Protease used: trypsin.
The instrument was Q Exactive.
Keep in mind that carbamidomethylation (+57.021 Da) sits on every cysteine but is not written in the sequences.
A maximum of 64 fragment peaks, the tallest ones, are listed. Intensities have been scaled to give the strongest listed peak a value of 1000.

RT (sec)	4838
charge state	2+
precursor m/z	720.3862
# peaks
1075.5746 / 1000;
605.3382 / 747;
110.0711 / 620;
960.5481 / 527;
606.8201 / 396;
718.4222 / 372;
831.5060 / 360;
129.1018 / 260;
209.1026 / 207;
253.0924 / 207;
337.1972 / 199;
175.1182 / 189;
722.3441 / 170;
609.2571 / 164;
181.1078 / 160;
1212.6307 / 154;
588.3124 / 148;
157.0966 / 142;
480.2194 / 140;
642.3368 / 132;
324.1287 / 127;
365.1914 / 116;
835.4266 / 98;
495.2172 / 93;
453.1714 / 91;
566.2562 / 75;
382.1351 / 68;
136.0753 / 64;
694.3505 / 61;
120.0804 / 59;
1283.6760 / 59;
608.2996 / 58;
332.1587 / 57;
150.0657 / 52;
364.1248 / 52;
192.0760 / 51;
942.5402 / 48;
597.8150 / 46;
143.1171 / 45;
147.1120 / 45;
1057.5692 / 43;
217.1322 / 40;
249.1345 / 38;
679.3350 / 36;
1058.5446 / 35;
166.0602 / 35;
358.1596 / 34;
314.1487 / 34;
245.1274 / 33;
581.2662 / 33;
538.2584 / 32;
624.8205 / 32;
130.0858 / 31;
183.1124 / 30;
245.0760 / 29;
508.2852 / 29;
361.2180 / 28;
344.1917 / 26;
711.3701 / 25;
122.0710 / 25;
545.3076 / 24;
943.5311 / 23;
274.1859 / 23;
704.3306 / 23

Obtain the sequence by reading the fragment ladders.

At charge 2+, a precursor m/z of 720.3862 gives a neutral mass of 1438.758 Da.

y ions read from the C-terminal end; the starting point is water plus a proton (19.018):
y1 175.1182: +156.1004 = R
y2 274.1859: +99.0677 = V
y3 361.2180: +87.0321 = S
y4 508.2852: +147.0672 = F
y5 605.3382: +97.0530 = P
y6 718.4222: +113.0840 = L/I
y7 831.5060: +113.0838 = L/I
y8 960.5481: +129.0421 = E
y9 1075.5746: +115.0265 = D
y10 1212.6307: +137.0561 = H
y11 1283.6760: +71.0453 = A
MH+ minus the last y ion: 156.09 = possibly R, or G + V (order not shown)

With a proton (1.007) as the starting point, the b ladder from the N-terminus reads:
b 157.0966: +156.0893 = possibly R, or G + V (order not shown)
b 365.1914: +208.0948 = possibly A + H (order not shown)
b 480.2194: +115.0280 = D
b 609.2571: +129.0377 = E
b 722.3441: +113.0870 = L/I
b 835.4266: +113.0825 = L/I

Result: <gap 156.0893>AHDELLPFSVR, incomplete where a mass is shown. Leu and Ile weigh the same, so both are written L.

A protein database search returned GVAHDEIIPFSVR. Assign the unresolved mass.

GV accounts for the 156.0893 gap (calc. 156.090).
Calculated mass 1438.757 Da; observed 1438.758 Da.

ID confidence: near certain, 99%
Peak identities: 175.1182 y(1); 274.1859 y(2); 361.2180 y(3); 508.2852 y(4); 605.3382 y(5); 718.4222 y(6); 831.5060 y(7); 960.5481 y(8); 1075.5746 y(9); 1212.6307 y(10); 606.8201 y(10)²⁺; 1283.6760 y(11); 642.3368 y(11)²⁺; 157.0966 b(2); 365.1914 b(4); 480.2194 b(5); 609.2571 b(6); 722.3441 b(7); 835.4266 b(8); 344.1917 y(3)-NH3; 588.3124 y(5)-NH3; 942.5402 y(8)-H2O; 1057.5692 y(9)-H2O; 1058.5446 y(9)-NH3; 597.8150 y(10)-H2O²⁺; 704.3306 b(7)-H2O; 129.1018 a(2); 337.1972 a(4); 581.2662 a(6); 694.3505 a(7); 181.1078 AH-CO internal; 209.1026 AH internal; 217.1322 PF-CO internal; 245.0760 DE internal; 245.1274 PF internal; 253.0924 HD internal; 314.1487 PFS-H2O internal; 324.1287 AHD internal; 332.1587 PFS internal; 358.1596 DEI internal; 364.1248 HDE-H2O internal; 382.1351 HDE internal; 453.1714 AHDE internal; 495.2172 HDEI internal; 110.0711 Imm-H; 120.0804 Imm-F